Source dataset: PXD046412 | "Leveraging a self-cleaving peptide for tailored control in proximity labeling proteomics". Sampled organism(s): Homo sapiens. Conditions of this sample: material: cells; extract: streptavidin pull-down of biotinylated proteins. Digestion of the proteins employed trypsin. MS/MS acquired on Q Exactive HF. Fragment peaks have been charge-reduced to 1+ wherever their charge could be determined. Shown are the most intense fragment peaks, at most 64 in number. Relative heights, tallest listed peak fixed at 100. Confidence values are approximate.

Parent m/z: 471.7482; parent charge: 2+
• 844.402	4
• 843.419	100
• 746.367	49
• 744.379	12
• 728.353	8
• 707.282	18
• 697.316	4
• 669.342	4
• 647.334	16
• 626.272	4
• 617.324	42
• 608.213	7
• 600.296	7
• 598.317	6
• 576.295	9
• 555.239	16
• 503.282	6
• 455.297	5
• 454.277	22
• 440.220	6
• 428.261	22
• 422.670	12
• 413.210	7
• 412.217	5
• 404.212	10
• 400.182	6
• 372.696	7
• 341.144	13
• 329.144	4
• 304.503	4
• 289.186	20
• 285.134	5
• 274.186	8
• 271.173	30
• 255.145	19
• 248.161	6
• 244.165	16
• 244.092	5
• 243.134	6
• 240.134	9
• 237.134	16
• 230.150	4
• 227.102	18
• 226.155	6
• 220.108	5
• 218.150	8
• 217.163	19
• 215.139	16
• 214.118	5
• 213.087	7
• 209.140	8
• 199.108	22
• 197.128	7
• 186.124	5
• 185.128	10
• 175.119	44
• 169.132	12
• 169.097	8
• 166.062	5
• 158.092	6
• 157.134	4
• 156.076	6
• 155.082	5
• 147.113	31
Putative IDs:
- VPENVDAAK, near certain, 99%
Molecular formula: C40H67N11O15; Mass error: +0.0 ppm; Bonds covered: 8 of 8; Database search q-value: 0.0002; Observed mass: 941.482 Da; Order not shown by the fragments: none
Fragment annotation: y8+ 843.42 | y7+ 746.37 | y6+ 617.32 | y1+ 147.11 | y3+ 289.19 | PENVD internal 555.24 | PEN internal 341.14 | a2+ 169.13 | y4+ 404.21 | y2+ 218.15 | y7-H2O+ 728.35 | b2+ 197.13 | y6-NH3+ 600.30 | y8-H2O++ 413.21 | y5+ 503.28 | NVDA internal 400.18 | NVD internal 329.14